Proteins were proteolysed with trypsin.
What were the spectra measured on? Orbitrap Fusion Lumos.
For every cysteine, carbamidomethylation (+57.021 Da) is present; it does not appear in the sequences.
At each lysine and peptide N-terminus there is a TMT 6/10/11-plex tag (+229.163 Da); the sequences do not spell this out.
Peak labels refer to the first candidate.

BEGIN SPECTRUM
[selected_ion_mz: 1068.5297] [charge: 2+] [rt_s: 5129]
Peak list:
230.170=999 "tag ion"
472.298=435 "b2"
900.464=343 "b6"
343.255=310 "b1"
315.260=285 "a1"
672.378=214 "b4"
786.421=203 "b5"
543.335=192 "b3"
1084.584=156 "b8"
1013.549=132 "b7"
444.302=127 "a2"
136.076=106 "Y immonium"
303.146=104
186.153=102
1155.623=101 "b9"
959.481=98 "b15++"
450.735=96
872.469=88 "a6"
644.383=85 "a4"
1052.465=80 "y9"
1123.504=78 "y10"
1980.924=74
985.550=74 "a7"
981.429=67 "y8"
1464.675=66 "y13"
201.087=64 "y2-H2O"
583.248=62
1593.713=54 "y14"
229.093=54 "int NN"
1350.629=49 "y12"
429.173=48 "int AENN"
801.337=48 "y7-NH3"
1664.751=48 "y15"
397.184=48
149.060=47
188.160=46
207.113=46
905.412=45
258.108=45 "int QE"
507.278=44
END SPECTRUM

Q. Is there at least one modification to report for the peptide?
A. No, there is none to report.

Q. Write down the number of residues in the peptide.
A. It has 17 residues.

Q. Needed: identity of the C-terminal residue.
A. A, that is, alanine.

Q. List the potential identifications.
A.
1) LEAENNLAAYRQEADEA - 99%

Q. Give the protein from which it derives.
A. Glial fibrillary acidic protein (Gfap, P03995), residues 160 to 176.

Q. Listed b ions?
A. b1, b2, b3, b4, b5, b6, b7, b8, b9 and b15.

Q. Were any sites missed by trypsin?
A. Yes, 1: after R11.

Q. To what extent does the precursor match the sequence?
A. Using the theoretical m/z of 1068.5240, one obtains an error of +5.4 ppm.